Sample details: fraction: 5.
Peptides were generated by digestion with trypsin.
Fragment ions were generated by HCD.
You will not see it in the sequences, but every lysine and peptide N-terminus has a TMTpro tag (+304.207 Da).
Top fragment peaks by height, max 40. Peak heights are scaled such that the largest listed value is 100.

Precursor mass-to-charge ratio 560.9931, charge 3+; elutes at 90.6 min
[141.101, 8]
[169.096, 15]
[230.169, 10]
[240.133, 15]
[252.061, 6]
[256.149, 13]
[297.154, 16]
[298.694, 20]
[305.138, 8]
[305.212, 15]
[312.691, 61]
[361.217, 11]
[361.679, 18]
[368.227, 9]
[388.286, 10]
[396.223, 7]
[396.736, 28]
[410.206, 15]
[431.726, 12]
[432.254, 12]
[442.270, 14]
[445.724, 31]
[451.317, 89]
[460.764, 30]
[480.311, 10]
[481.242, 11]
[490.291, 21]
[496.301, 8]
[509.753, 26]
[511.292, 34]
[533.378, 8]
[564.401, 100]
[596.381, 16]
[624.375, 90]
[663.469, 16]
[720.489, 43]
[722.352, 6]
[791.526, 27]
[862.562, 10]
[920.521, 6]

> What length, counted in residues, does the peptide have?
The peptide has 10 residues.

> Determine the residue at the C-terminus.
K, that is, lysine.

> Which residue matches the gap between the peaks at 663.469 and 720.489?
The peaks are 57.020 apart, matching glycine (G) with residue mass 57.021.

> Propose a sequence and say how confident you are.
HS(ph)LPAAGVLK
Estimated confidence: 0.99

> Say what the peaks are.
141.101,PA-CO internal
169.096,PA internal
240.133,PAA internal
256.149,b2-H3PO4^2
297.154,PAAG internal
305.138,b2^2
305.212,cleaved tag
312.691,b3-H3PO4^2
361.217,b4-H3PO4^2
361.679,b3^2
396.223,PAAGV internal
396.736,b5-H3PO4^2
410.206,b4^2
432.254,b6-H3PO4^2
442.270,b1
445.724,b5^2
451.317,y1
460.764,b7-H3PO4^2
480.311,y7^2
481.242,b6^2
509.753,b7^2
511.292,b2-H3PO4
564.401,y2
624.375,b3-H3PO4
663.469,y3
720.489,y4
722.352,b3
791.526,y5
862.562,y6
920.521,b7-H3PO4

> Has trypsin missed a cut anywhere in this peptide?
Missed cleavages: none.

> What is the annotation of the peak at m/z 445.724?
m/z 445.724, ion b5^2, the first 5 residues (HSLPA), charge 2+.

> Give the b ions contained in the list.
b1, b2, b3, b4, b5, b6 and b7.